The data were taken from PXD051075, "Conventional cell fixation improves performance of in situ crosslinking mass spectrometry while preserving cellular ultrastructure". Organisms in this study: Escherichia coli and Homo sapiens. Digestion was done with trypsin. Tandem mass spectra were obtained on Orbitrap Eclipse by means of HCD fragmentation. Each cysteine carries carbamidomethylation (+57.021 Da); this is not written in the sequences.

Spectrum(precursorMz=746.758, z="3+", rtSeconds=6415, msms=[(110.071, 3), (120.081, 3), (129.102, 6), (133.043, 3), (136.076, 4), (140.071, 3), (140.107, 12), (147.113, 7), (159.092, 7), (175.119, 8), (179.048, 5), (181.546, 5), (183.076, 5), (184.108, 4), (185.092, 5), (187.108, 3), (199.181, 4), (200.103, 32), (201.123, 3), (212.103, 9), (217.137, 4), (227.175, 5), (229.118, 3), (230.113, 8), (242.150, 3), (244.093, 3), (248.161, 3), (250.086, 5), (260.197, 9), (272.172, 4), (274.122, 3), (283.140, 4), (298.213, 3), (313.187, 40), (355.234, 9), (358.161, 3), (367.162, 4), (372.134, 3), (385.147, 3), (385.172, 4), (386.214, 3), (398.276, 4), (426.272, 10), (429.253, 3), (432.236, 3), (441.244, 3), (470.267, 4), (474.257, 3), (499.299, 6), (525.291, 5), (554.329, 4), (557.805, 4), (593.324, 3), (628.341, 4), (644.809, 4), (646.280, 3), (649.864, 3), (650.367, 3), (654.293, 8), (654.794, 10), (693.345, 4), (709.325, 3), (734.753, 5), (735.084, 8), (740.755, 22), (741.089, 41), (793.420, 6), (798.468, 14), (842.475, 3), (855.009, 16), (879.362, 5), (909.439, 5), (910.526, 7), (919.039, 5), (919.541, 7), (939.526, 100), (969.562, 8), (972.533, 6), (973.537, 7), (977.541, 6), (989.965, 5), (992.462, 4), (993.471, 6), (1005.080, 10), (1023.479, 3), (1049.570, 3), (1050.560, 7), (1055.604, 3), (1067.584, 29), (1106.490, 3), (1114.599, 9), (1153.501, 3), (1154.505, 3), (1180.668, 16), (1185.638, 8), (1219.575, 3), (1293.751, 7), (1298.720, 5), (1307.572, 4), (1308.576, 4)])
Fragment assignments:
147.113  y1
248.161  y2
474.257  y4
793.420  y6
977.541  y7
1114.599  y8
557.805  y8(2+)
1185.638  y9
593.324  y9(2+)
1298.720  y10
649.864  y10(2+)
798.468  y12(2+)
855.009  y13(2+)
919.039  y14(2+)
969.562  y15(2+)
1005.080  y16(2+)
1055.604  y17(2+)
230.113  b2
129.102  y1-H2O
229.118  y4-NH3(2+)
910.526  y14-NH3(2+)
212.103  b2-H2O
283.140  b3-H2O
385.172  b4-NH3
554.329  b10-NH3(2+)
740.755  precursor-H2O(3+)
741.089  precursor-NH3(3+)
355.234  int(QLL)
110.071  H immonium
136.076  Y immonium
650.367  y10(2+) 13C
919.541  y14(2+) 13C
Assignment: QTATQLLK(prop)LAHK(prop)YRPETK
Reliability: 0.90
PTMs: propionylation on K8 and propionylation on K12 | Elemental formula: C101H168N28O29 | Calculated mass: 2237.2532 Da | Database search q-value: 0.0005 | Protein match: Large ribosomal subunit protein eL8 (RPL7A, P62424) | Measured neutral mass: 2237.252 Da | Order taken from the database: L7-K8, Y13-R14, P15-E16